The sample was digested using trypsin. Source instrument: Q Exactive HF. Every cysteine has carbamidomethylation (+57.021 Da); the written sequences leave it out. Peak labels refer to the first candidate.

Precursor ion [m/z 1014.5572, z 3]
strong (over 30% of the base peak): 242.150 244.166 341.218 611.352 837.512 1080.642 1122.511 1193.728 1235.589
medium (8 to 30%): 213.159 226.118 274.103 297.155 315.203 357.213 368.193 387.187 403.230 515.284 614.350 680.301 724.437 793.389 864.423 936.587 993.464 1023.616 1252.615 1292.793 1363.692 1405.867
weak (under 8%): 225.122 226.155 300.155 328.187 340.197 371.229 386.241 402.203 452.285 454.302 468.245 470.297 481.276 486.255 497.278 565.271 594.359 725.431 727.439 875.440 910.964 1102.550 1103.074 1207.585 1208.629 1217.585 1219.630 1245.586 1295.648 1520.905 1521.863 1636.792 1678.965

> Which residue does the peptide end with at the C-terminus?
The residue is lysine (K).

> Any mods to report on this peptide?
No, nothing to report.

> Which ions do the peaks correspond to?
244.166	y2 +PK
315.203	y3 +A
386.241	y4 +A
611.352	y7 +PGA
724.437	y8 +I
837.512	y9 +L
936.587	y10 +V
1023.616	y11 +S
1080.642	y12 +G
1193.728	y13 +I
1292.793	y14 +V
1405.867	y15 +L
1520.905	y16 +D
1678.965	y18 +SA
565.271	b5
680.301	b6 +D
793.389	b7 +I
864.423	b8 +A
993.464	b9 +E
1122.511	b10 +E
1235.589	b11 +L
1363.692	b12 +K
1636.792	b15 +SAD
875.440	b16 2+ +L
1103.074	b21 2+
226.155	y2-H2O
497.278	y6-NH3
1217.585	b11-H2O
213.159	int(LV)
226.118	int(PGA)
274.103	int(SAD)
297.155	int(PGAA)
300.155	int(DIA)
328.187	int(DLV)
357.213	int(VIGS)
368.193	int(PGAAA)
371.229	int(ELK)
387.187	int(SADL)

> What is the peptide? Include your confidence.
ASSRYDIAEELKSADLVIGSVLIPGAAAPK
Conf.: 99%
Other contenders: nothing close